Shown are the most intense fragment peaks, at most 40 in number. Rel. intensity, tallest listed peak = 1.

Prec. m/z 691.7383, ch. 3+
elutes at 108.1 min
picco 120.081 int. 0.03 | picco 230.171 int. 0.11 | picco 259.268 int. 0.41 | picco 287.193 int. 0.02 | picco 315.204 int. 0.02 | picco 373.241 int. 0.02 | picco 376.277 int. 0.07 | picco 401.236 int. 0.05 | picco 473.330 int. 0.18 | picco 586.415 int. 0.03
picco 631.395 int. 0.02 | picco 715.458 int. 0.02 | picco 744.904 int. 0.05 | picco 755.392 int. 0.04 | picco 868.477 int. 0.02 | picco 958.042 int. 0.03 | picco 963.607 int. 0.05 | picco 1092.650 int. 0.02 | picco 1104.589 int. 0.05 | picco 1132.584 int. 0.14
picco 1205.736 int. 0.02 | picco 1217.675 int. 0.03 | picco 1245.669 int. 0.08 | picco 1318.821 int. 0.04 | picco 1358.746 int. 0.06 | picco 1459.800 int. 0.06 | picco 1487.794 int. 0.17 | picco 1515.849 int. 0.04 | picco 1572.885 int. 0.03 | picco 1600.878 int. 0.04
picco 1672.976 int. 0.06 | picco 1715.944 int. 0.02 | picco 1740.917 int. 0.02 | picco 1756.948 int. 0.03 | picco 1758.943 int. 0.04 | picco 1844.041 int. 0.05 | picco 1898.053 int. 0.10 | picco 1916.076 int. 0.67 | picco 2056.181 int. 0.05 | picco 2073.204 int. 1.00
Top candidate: [+229.1629]-GNPQELIELLELPK[+229.1629] + a sodium ion in place of a proton (+21.982 Da) (site open)
ID confidence: very likely, 90%
Protein's organism: Bacillus subtilis | Observed mass: 2072.193 Da
Marked peaks:
230.171 → tag ion
287.193 → b1
373.241 → a2
376.277 → y1
401.236 → b2
473.330 → y2
586.415 → y3
715.458 → y4
755.392 → b5
868.477 → b6
1092.650 → y7
1104.589 → a8
1132.584 → b8
1205.736 → y8
1217.675 → a9
1245.669 → b9
1318.821 → y9
1358.746 → b10
1459.800 → a11
1487.794 → b11
1572.885 → a12
1600.878 → b12
1672.976 → y12
2073.204 → prec

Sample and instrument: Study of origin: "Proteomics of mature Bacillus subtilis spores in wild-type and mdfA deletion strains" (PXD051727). The sample material stems from Bacillus subtilis PY79. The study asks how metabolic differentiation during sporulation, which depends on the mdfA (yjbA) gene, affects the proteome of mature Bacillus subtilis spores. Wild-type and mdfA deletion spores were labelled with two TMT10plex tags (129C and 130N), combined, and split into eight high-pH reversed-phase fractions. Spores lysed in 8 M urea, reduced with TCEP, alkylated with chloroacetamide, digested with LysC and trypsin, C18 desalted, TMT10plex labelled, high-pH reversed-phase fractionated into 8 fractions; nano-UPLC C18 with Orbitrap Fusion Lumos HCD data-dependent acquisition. Recorded for this sample: strain: PY79; material: mature spores; extract: high pH reversed-phase peptide fraction; fraction: 5. Enzyme used for proteolysis: trypsin.